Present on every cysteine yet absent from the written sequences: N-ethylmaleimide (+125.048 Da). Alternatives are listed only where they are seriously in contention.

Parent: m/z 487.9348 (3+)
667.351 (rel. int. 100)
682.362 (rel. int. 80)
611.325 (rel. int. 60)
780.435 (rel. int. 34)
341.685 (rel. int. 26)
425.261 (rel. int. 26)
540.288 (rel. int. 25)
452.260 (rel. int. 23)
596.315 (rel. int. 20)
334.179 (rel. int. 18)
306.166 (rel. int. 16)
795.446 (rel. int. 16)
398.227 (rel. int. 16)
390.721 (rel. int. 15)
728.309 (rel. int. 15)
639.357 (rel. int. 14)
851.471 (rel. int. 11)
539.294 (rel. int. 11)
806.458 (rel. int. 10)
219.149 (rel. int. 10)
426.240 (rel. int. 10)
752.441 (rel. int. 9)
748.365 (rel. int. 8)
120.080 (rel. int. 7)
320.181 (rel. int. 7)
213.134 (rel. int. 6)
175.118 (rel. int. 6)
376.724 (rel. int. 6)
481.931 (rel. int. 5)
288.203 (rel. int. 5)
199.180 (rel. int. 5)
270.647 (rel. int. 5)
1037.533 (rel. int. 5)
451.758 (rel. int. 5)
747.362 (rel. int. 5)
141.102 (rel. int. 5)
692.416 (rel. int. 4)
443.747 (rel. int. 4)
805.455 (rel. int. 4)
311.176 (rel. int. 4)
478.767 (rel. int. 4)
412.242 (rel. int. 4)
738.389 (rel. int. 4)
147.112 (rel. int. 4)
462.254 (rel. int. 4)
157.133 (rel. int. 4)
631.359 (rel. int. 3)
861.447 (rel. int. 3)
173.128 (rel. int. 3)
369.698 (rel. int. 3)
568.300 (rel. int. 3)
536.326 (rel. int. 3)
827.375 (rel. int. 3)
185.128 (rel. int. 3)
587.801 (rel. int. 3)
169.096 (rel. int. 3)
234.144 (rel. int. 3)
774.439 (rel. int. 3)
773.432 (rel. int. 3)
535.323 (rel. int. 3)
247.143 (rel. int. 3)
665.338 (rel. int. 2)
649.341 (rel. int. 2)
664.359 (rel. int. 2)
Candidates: {"GRLPDGALAADHLR": "99%"}
Modified residues: none; Chemical formula: C62H104N22O19; Precursor mass error: -1.5 ppm; Bond coverage: 10 of 13; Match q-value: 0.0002; Order taken from the database: G1-L3, P4-D5
Assigned peaks: {"internal-AL-CO": 157.133, "y1+": 175.118, "internal-AL": 185.128, "y3++": 213.134, "y4++": 270.647, "y2+": 288.203, "y5++": 306.166, "b7++": 334.179, "y6++": 341.685, "b8++": 390.721, "y7++": 398.227, "y3+": 425.261, "b9++": 426.240, "y9++": 462.254, "p-H2O+++": 481.931, "b5+": 539.294, "y4+": 540.288, "y11++": 568.300, "b12++": 587.801, "b6+": 596.315, "y5+": 611.325, "a7+": 639.357, "b7-H2O+": 649.341, "y6-NH3+": 665.338, "b7+": 667.351, "y6+": 682.362, "a8+": 752.441, "b8+": 780.435, "y7+": 795.446, "b9+": 851.471, "b11+": 1037.533}

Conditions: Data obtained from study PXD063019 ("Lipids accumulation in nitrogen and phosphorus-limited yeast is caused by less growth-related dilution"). The study's record names Yarrowia lipolytica and Rhodotorula toruloides. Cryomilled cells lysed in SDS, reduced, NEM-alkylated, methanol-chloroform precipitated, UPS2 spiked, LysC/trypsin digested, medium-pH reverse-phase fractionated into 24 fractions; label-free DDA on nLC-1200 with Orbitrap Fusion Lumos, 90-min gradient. Recorded for this sample: strain: IFO0880; material: cells; method: label-free data-dependent acquisition, Orbitrap Fusion Lumos. Cleaved with trypsin. Which fragmentation method? HCD.